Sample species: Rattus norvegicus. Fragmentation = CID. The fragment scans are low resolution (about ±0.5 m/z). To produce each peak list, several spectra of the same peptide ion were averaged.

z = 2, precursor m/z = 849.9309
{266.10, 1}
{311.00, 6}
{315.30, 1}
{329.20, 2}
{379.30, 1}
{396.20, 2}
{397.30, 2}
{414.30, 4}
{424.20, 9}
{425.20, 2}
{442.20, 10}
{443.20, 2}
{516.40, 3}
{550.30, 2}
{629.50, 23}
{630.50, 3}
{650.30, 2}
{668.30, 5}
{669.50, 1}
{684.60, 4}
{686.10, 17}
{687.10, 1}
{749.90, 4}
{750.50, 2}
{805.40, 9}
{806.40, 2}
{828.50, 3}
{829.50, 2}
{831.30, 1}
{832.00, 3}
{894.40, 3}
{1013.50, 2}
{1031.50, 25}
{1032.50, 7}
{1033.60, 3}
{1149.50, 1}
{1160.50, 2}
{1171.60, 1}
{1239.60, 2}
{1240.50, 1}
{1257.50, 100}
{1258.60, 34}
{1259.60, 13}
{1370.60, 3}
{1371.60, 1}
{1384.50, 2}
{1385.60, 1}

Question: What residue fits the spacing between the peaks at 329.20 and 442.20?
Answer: The spacing of 113.00 matches leucine or isoleucine (L/I), whose residue mass is 113.08.

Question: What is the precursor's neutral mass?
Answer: (m/z − 1.00728) × 2 = 1697.847 Da.

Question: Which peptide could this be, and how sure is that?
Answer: {"SIGALPEPEPSASTSQK": "high, 99%"}

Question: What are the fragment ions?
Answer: 805.40: y8; 1031.50: y10; 516.40: y10++; 1257.50: y12; 629.50: y12++; 1370.60: y13; 686.10: y13++; 749.90: y15++; 329.20: b4; 442.20: b5; 668.30: b7; 894.40: b9; 1149.50: b12; 1239.60: y12-H2O; 311.00: b4-H2O; 424.20: b5-H2O; 650.30: b7-H2O; 414.30: a5; 425.20: b5-H2O iso1; 443.20: b5 iso1; 1032.50: y10 iso1; 1258.60: y12 iso1; 1371.60: y13 iso1

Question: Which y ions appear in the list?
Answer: y8, y10, y12, y13 and y15.

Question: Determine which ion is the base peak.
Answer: m/z 1257.50, ion y12, the last 12 residues (PEPEPSASTSQK), charge 1+.

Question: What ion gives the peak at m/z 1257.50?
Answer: m/z 1257.50 represents y12, namely the last 12 residues (PEPEPSASTSQK), charge 1+.

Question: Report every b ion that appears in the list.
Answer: b4, b5, b7, b9 and b12.